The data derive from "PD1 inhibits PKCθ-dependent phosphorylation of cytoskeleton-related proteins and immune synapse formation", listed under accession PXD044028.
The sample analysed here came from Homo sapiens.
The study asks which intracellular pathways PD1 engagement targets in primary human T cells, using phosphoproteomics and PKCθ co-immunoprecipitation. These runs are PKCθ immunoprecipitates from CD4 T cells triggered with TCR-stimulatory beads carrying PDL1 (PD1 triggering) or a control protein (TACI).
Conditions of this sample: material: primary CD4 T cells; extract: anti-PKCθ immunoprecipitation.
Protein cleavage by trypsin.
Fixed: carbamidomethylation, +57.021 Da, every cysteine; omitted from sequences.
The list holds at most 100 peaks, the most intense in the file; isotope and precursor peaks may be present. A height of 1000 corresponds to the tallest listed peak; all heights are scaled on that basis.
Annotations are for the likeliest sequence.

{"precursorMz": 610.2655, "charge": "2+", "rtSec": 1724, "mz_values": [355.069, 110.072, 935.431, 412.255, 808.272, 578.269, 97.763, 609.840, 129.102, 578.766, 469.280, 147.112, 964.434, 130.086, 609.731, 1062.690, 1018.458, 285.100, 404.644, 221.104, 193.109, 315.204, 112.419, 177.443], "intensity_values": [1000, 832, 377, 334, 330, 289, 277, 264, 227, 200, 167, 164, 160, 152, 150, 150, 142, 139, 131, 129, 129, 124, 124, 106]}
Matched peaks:
110.072  immonium H
129.102  y1-18
130.086  y1-17
147.112  y1
221.104  b2-64
285.100  b2
315.204  y3
404.644  b7^2
412.255  y4
469.280  y5
578.269  precursor-64^2
578.766  precursor-64^2+i
808.272  b7
935.431  y9
Candidate peptides: {"HM[+15.9949]DGMYGPPAK": "very high, 99%"}
PTMs: oxidation on M2
Chemical formula: C52H78N14O16S2
Calculated monoisotopic mass: 1218.5162 Da
Precursor error: +0.2 ppm
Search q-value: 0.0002
Precursor neutral mass: 1218.516 Da
Residues the ladder does not order: H1-M2, D3-Y6, P9-A10